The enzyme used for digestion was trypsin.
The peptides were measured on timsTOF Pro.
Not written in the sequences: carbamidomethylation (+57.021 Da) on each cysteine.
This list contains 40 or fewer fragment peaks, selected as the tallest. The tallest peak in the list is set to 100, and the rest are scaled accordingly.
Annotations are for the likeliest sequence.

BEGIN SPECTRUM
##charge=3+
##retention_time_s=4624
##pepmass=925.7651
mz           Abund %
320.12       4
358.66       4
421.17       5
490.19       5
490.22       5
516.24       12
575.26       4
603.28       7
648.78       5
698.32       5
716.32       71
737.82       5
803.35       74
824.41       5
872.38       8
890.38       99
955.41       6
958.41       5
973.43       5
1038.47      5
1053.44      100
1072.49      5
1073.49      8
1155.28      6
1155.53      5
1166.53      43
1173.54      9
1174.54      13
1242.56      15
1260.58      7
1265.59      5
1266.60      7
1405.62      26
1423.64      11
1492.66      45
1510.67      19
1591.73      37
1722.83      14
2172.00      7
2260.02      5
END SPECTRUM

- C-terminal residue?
  Arginine, i.e. R.

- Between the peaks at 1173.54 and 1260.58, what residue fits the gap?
  The match is serine (S): gap 87.04, residue mass 87.03.

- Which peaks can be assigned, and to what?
  490.22 → y4
716.32 → y6 +PE
358.66 → y6++
803.35 → y7 +S
890.38 → y8 +S
1053.44 → y9 +Y
1166.53 → y10 +L
1265.59 → y11 +V
1038.47 → y19++
2260.02 → y21 +SP
516.24 → b4
603.28 → b5 +S
872.38 → b8 +PDG
973.43 → b9 +T
1072.49 → b10 +V
1173.54 → b11 +T
1260.58 → b12 +S
1423.64 → b13 +Y
1510.67 → b14 +S
1722.83 → b16 +VL
698.32 → y6-H2O
575.26 → y10-NH3++
955.41 → b9-H2O
1155.53 → b11-H2O
1242.56 → b12-H2O
1405.62 → b13-H2O
1492.66 → b14-H2O
1591.73 → b15-H2O
490.19 → internal-TWDS
1174.54 → b11 M+1
1266.60 → y11 M+1

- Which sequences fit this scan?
  ITWDSPDGTVTSYSVLYSSPEEGER (confident)